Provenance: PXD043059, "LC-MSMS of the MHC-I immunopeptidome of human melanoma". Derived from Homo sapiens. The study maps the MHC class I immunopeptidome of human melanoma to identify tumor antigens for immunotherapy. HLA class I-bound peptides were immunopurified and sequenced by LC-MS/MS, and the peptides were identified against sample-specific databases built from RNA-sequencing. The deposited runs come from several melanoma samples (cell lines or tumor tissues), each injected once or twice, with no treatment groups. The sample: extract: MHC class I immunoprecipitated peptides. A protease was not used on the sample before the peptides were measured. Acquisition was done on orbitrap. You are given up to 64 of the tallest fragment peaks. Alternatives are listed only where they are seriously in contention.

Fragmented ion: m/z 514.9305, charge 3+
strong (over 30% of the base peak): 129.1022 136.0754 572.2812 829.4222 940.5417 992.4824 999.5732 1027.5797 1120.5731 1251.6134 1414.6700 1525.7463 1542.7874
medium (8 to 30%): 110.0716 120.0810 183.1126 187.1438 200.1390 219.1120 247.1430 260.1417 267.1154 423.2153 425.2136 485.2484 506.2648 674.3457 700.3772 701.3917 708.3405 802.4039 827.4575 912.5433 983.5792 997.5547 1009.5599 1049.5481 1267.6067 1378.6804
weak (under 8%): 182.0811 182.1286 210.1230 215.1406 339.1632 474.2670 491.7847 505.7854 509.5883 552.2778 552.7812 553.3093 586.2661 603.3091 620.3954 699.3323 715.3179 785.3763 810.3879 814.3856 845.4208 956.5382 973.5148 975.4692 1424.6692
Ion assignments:
mz,ion
485.2484,y3 +YRF
572.2812,y4 +S
700.3772,y5 +K
829.4222,y6 +E
992.4824,y7 +Y
1120.5731,y8 +K
1251.6134,y9 +M
1414.6700,y10 +Y
552.2778,y8-17^2
699.3323,y10-17^2
586.2661,internal-YMKY
120.0810,immonium F
136.0754,immonium Y
Possible identities:
  KYMKYEKSYRF: 0.99
Mods: none
Molecular formula: C73H107N17O18S
Theoretical neutral mass: 1541.7701 Da
Intensity explained: 34%
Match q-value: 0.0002
Protein match: Histone acetyltransferase KAT8 (KAT8, Q9H7Z6)
Protein's organism: Homo sapiens
Neutral mass: 1541.770 Da
Order not shown by the fragments: Y9-F11